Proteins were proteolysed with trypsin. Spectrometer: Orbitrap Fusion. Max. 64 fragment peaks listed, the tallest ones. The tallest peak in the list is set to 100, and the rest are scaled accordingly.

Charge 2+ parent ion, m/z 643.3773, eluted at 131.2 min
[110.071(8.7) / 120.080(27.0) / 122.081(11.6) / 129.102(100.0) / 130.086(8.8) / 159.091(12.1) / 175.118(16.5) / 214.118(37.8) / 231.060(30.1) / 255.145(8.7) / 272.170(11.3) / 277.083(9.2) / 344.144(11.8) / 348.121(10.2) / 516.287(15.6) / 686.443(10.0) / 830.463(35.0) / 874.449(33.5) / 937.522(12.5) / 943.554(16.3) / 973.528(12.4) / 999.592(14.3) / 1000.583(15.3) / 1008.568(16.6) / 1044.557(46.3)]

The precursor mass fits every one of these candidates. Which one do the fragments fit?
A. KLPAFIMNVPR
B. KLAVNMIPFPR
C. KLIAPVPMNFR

B

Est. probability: 99%
Fragment annotation: [(120.080, "imm(F)"), (175.118, "y1"), (255.145, "y2-NH3"), (272.170, "y2"), (516.287, "y4"), (874.449, "y7"), (973.528, "y8"), (1044.557, "y9")]